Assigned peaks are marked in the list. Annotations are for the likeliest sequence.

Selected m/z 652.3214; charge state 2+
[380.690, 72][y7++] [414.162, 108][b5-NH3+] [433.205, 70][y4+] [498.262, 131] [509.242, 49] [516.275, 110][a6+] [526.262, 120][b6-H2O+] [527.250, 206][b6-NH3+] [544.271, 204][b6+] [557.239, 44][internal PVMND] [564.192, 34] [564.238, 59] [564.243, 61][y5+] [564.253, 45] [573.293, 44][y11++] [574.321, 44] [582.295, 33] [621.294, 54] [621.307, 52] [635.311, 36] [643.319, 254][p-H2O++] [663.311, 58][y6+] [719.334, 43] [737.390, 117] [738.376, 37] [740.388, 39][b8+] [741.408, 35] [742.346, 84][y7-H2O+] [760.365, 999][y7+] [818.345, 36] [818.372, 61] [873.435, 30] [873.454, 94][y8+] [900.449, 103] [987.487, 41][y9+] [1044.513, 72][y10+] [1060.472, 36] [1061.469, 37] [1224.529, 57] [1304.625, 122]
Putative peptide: TGTGNLPVMNDGK - almost certain, 99%
Modified residues: none | Mass error: +3.4 ppm | Explained intensity: 68% | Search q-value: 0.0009 | Measured neutral mass: 1302.628 Da | Residues the ladder does not order: T1-G2, N10-K13

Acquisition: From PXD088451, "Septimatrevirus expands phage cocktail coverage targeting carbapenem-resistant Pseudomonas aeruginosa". The protease here was trypsin. MS/MS acquired on timsTOF HT.